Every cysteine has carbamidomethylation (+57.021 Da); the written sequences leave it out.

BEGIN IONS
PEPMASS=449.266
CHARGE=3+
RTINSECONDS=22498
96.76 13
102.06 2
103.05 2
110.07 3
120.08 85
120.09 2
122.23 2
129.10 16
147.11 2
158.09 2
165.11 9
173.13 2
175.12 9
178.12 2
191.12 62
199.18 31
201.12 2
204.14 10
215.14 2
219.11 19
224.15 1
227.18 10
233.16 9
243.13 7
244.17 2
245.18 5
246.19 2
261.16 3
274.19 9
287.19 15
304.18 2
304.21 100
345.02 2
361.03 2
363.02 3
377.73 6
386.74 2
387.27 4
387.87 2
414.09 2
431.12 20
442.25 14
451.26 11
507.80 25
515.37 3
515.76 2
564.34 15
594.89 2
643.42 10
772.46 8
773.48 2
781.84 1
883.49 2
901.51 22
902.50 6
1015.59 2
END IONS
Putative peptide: AFLIEEQKIVR (high, 99%)
Formula: C62H104N16O17
Monoisotopic mass: 1344.7765 Da
Protein match: Large ribosomal subunit protein eL34 (TRIADDRAFT_63108, B3RVR1)
Measured neutral mass: 1344.776 Da
Marked peaks: y1 +R (175.12), y2 +V (274.19), y3 +I (387.27), y4 +K (515.37), y5 +Q (643.42), y6 +E (772.46), y6^2 (386.74), y7 +E (901.51), y7^2 (451.26), y8^2 +I (507.80), y9^2 +L (564.34), b2 +AF (219.11), y1-NH3 (158.09), y6-H2O^2 (377.73), y7-H2O^2 (442.25), a2 (191.12), LI-CO internal (199.18), IE-CO internal (215.14), LI internal (227.18), FL-CO internal (233.16), IE internal (243.13), FL internal (261.16), immonium E (102.06), immonium F (120.08)

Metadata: In terms of species, the sample is from Trichoplax sp. H2. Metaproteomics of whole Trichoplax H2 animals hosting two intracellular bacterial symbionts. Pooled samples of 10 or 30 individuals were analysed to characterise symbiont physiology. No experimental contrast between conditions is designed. Sample details: material: whole animals. The digesting enzyme was trypsin. Acquisition details: instrument Q Exactive, fragmentation HCD.